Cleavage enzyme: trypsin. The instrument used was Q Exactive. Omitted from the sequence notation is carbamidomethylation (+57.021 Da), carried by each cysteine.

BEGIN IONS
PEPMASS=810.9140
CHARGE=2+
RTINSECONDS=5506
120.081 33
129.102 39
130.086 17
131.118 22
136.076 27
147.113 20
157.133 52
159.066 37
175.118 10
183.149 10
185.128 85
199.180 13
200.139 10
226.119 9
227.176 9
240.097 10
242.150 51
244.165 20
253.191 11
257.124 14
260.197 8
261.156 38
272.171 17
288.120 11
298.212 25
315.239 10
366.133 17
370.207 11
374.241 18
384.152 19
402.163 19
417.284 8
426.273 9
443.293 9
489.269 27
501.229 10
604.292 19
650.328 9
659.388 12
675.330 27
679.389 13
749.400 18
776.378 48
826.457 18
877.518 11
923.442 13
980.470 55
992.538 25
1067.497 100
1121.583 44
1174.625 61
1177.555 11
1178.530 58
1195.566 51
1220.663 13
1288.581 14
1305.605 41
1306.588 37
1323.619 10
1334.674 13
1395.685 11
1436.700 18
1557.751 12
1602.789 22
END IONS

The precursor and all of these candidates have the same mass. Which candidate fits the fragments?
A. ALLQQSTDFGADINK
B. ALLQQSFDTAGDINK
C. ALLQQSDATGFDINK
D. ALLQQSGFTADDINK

The peptide is ALLQQSGFTADDINK (D). Match counts for b and y ions: 12 for A, 12 for B, 12 for C and 16 for D.

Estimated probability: 99%
Annotated peaks: 1067.497 y10 | 185.128 b2 | 1178.530 y11-NH3 | 980.470 y9 | 157.133 a2 | 242.150 internal LQ | 1195.566 y11 | 776.378 y7 | 1305.605 y12-H2O | 129.102 y1-H2O | 261.156 y2 | 1306.588 y12-NH3 | 120.081 imm(F) | 675.330 y6 | 489.269 y4 | 298.212 b3 | 147.113 y1 | 604.292 y5 | 1436.700 y13 | 374.241 y3 | 130.086 y1-NH3 | 257.124 internal QQ | 923.442 y8 | 199.180 internal LL-CO | 370.207 internal LQQ | 1177.555 y11-H2O | 288.120 internal TAD | 1323.619 y12 | 227.176 internal LL | 426.273 b4